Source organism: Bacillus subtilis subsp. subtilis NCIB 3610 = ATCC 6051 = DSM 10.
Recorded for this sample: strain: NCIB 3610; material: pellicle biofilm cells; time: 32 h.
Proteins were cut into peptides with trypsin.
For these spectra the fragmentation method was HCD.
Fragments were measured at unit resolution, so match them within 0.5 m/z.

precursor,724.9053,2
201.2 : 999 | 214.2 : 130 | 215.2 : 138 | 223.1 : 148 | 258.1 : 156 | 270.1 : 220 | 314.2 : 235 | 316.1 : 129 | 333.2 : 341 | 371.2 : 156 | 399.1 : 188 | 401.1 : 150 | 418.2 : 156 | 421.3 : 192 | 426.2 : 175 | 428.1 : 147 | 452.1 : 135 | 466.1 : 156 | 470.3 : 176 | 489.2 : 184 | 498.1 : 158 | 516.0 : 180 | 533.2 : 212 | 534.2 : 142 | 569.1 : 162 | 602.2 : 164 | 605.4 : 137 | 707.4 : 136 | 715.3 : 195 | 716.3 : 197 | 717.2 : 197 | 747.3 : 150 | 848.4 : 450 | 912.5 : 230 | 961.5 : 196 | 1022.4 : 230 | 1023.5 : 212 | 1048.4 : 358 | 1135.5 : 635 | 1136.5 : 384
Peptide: TVISSITDVTVWK, probability 0.99
Theoretical neutral mass: 1447.7922 Da; Precursor error: +2.6 ppm; Intensity explained: 49%; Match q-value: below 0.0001; Organism: Bacillus subtilis
Matched peaks:
201.2 : 999 "b_2" | 214.2 : 130 "n/a" | 215.2 : 138 "n/a" | 223.1 : 148 "n/a" | 258.1 : 156 "n/a" | 270.1 : 220 "n/a" | 314.2 : 235 "b_3" | 316.1 : 129 "y_2-NH3" | 333.2 : 341 "y_2" | 371.2 : 156 "n/a" | 399.1 : 188 "n/a" | 401.1 : 150 "b_4" | 418.2 : 156 "n/a" | 421.3 : 192 "n/a" | 426.2 : 175 "n/a" | 428.1 : 147 "n/a" | 452.1 : 135 "n/a" | 466.1 : 156 "n/a" | 470.3 : 176 "b_5-H2O" | 489.2 : 184 "n/a" | 498.1 : 158 "n/a" | 516.0 : 180 "n/a" | 533.2 : 212 "y_4" | 534.2 : 142 "n/a" | 569.1 : 162 "n/a" | 602.2 : 164 "n/a" | 605.4 : 137 "n/a" | 707.4 : 136 "n/a" | 715.3 : 195 "n/a" | 716.3 : 197 "n/a" | 717.2 : 197 "n/a" | 747.3 : 150 "y_6" | 848.4 : 450 "y_7" | 912.5 : 230 "n/a" | 961.5 : 196 "y_8" | 1022.4 : 230 "n/a" | 1023.5 : 212 "n/a" | 1048.4 : 358 "y_9" | 1135.5 : 635 "y_10" | 1136.5 : 384 "y_10 13C"